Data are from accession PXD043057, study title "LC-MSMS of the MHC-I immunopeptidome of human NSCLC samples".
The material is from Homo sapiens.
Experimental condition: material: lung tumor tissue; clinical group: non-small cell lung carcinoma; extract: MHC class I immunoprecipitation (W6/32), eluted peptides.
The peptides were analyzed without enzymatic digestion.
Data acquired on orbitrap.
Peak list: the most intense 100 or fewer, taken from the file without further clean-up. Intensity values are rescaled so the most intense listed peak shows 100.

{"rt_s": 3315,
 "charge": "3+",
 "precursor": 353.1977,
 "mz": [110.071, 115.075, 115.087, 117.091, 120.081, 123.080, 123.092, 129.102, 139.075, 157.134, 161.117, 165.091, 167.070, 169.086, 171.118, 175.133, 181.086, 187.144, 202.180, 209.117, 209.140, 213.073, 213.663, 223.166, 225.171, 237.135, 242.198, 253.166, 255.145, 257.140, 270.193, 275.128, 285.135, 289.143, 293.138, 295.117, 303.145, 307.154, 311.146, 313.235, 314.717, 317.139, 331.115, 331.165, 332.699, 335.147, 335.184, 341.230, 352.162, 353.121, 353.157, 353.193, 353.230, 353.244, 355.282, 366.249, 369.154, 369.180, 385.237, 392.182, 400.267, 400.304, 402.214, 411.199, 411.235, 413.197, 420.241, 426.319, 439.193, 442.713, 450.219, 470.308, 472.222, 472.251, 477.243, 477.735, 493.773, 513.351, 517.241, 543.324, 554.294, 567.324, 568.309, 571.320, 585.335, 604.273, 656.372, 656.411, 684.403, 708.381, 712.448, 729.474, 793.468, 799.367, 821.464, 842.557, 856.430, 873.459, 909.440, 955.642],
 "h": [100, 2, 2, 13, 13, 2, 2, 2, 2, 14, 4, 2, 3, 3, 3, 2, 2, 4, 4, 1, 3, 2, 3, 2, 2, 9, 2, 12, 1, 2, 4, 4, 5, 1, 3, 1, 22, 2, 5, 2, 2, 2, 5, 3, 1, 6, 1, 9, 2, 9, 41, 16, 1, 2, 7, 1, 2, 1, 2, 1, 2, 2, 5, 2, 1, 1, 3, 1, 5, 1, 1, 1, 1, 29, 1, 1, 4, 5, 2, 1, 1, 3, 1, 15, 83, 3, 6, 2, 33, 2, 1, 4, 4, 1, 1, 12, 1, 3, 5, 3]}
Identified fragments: 110.071 [H immonium] | 120.081 [F immonium] | 157.134 [a2] | 171.118 [b3++] | 285.135 [y2-H2O] | 303.145 [y2] | 313.235 [a3] | 341.230 [b3] | 352.162 [internal-DVH] | 402.214 [y3] | 439.193 [internal-SDVH] | 470.308 [internal-LRIS] | 472.251 [internal-RISD] | 493.773 [y8++] | 517.241 [y4] | 604.273 [y5] | 656.372 [b6] | 856.430 [y7-NH3] | 873.459 [y7]
Candidate sequences:
1) ALRISDVHF - high
Molecular formula: C48H76N14O13; Calculated monoisotopic mass: 1056.5716 Da; Error: -0.3 ppm; Explained intensity: 36%; Protein: Chromobox protein homolog 6 (CBX6, O95503); Residues: 89-97; Organism: Homo sapiens; Order taken from the database: H8-F9